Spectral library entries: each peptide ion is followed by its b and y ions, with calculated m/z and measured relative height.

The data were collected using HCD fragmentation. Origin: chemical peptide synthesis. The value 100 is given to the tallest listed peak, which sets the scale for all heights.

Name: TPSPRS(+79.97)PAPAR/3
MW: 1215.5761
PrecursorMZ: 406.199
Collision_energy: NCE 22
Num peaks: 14
172.11 7 y3++
175.12 5 y1
199.11 40 b2
256.15 21 y5++
286.14 4 b3
343.21 44 y3
353.65 30 b6++
414.25 4 y4
437.69 14 b8++
466.23 44 y8++
509.75 100 y9++
511.30 46 y5
558.27 74 y10++
678.30 2 y6

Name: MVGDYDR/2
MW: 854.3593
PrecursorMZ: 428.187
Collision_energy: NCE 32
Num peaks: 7
175.12 24 y1
231.12 8 b2
290.15 2 y2
453.21 39 y3
568.24 4 y4
625.26 100 y5
724.33 31 y6

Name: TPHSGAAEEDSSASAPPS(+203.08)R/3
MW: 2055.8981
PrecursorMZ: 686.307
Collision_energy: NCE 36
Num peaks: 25
175.12 7 y1
199.11 3 b2
330.17 14 y4++
336.17 12 b3
376.17 3 b8++
423.20 5 b4
440.69 4 b9++
480.22 1 b5
498.21 8 b10++
541.72 3 b11++
551.26 6 b6
562.28 8 y3
622.29 7 b7
659.34 100 y4
664.27 1 b14++
730.37 15 y5
751.34 11 b8
817.41 35 y6
880.38 6 b9
888.44 12 y7
975.47 7 y8
995.41 6 b10
1062.51 1 y9
1082.44 3 b11
1398.58 1 b15

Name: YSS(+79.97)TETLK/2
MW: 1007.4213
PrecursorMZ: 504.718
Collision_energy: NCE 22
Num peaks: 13
147.11 24 y1
251.10 72 b2
260.20 11 y2
361.24 17 y3
418.10 8 b3
423.19 7 y7++
490.29 12 y4
591.33 26 y5
648.19 3 b5
749.24 3 b6
758.33 100 y6
845.37 88 y7
862.32 3 b7

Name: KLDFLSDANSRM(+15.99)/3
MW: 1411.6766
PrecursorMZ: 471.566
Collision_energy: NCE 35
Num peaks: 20
166.05 21 y1
205.10 3 y3++
242.19 10 b2
262.12 7 y4++
297.64 6 y5++
309.19 3 b5++
322.15 11 y2
352.70 6 b6++
357.21 31 b3
398.67 1 y7++
409.19 74 y3
504.28 100 b4
523.23 98 y4
594.27 39 y5
617.37 35 b5
704.40 6 b6
709.29 21 y6
796.33 15 y7
819.42 34 b7
890.46 3 b8

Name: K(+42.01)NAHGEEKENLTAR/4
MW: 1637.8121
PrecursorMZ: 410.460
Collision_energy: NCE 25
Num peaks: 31
174.11 3 y3++
175.12 7 y1
230.65 2 y4++
246.16 16 y2
247.13 26 b4++
275.64 3 b5++
285.16 9 b2
340.16 4 b6++
347.20 65 y3
355.84 3 b9+++
356.19 6 b3
393.85 5 b10+++
404.68 5 b7++
416.24 4 y7++
428.55 32 y11+++
431.55 5 b11+++
452.23 43 y12+++
460.29 18 y4
465.23 2 b12+++
468.73 4 b8++
480.76 13 y8++
490.24 100 y13+++
493.25 4 b4
533.25 16 b9++
545.28 4 y9++
573.79 64 y10++
590.27 7 b10++
642.32 8 y11++
679.32 2 b6
703.37 8 y6
808.36 4 b7

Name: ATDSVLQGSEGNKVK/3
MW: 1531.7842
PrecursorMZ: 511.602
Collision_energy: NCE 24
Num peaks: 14
147.11 1 y1
173.09 18 b2
288.12 1 b3
375.15 2 b4
409.72 2 y8++
473.75 3 y9++
530.29 15 y10++
545.34 1 y5
579.83 6 y11++
623.34 20 y12++
680.86 100 y13++
731.38 19 y14++
818.44 5 y8
946.50 2 y9

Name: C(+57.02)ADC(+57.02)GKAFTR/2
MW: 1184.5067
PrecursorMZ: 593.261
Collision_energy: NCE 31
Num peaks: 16
175.12 28 y1
232.08 42 b2
276.17 16 y2
347.10 51 b3
420.21 47 y7++
423.24 17 y3
477.73 38 y8++
494.27 70 y4
507.13 5 b4
513.25 28 y9++
622.37 17 y5
679.39 66 y6
692.25 6 b6
839.42 67 y7
954.45 100 y8
1025.48 15 y9

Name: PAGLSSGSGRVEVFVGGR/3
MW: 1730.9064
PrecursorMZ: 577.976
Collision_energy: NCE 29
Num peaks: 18
169.10 17 b2
175.12 1 y1
226.12 16 b3
339.20 9 b4
388.23 1 y4
426.23 3 b5
535.30 2 y5
538.30 1 y10++
549.78 2 b12++
581.82 1 y11++
599.31 1 b13++
610.33 10 y12++
634.37 3 y6
653.85 20 y13++
697.36 73 y14++
753.90 13 y15++
782.42 100 y16++
817.93 69 y17++

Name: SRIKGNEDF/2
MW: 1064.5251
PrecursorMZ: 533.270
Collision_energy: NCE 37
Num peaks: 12
166.09 78 y1
244.14 53 b2
281.11 30 y2
328.70 19 b6++
357.22 58 b3
393.22 32 b7++
450.73 100 b8++
485.32 66 b4
542.34 32 b5
656.38 52 b6
785.43 44 b7
900.45 47 b8

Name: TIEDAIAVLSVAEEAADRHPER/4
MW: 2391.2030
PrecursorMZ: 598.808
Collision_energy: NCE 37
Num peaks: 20
175.12 37 y1
215.14 38 b2
347.69 26 y5++
401.21 15 y3
405.20 6 y6++
476.24 12 y8++
530.25 8 b5
538.27 12 y4
540.76 9 y9++
605.28 20 y10++
640.80 66 y11++
643.33 11 b6
690.34 32 y12++
694.37 18 y5
714.37 14 b7
733.85 100 y13++
790.39 67 y14++
839.93 40 y15++
875.45 84 y16++
931.99 9 y17++

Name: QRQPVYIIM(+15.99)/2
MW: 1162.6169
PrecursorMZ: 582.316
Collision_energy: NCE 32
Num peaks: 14
166.05 100 y1
255.64 2 b4++
279.14 74 y2
285.17 6 b2
305.18 11 b5++
386.71 17 b6++
392.22 4 y3
413.23 9 b3
443.25 5 b7++
555.28 3 y4
609.35 34 b5
772.41 77 b6
885.49 89 b7
998.58 31 b8

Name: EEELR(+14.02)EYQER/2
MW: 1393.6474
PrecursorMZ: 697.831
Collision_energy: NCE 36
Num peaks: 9
175.12 100 y1
259.09 21 b2
388.14 18 b3
504.27 88 y7++
568.79 30 y8++
595.28 31 y4
633.31 68 y9++
724.33 79 y5
1220.54 24 b9

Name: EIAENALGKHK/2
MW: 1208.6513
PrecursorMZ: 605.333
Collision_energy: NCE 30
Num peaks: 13
147.11 23 y1
243.13 38 b2
284.17 20 y2
314.17 15 b3
384.23 9 y7++
443.21 8 b4
448.75 15 y8++
484.27 71 y9++
540.81 8 y10++
767.45 71 y7
896.49 43 y8
967.53 100 y9
1063.55 8 b10